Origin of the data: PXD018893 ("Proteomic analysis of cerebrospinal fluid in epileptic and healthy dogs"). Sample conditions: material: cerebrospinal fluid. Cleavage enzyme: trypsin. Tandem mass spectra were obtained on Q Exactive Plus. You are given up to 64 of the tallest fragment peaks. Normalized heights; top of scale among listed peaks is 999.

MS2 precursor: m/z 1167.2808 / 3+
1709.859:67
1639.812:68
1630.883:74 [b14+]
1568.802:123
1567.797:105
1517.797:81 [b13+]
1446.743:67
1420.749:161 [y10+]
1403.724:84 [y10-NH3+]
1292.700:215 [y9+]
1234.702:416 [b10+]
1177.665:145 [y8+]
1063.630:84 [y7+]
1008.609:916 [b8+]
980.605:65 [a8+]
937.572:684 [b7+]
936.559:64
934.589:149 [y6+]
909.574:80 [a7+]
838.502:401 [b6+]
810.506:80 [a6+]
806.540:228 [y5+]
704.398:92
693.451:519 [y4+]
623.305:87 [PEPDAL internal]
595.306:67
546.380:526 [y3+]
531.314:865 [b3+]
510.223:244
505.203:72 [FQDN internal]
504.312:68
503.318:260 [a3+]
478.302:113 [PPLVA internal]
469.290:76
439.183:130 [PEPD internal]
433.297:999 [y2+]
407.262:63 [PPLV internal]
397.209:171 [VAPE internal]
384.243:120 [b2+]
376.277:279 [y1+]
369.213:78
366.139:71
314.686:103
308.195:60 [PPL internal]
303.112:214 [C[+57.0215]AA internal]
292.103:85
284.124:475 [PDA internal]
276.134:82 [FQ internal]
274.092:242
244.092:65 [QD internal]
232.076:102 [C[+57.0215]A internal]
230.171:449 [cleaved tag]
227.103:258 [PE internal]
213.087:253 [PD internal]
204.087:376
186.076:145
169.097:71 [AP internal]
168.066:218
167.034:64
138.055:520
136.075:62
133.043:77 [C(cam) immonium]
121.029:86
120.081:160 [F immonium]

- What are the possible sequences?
  [+229.1629]-PGFPPLVAPEPDALC[+57.0215]AAFQDNEQLFLGK[+229.1629]
Reliability: 0.99

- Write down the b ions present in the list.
  b2, b3, b6, b7, b8, b10, b13 and b14.

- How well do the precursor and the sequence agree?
  Theory gives m/z 1167.2827; the error is then -1.6 ppm.

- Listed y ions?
  y1, y2, y3, y4, y5, y6, y7, y8, y9 and y10.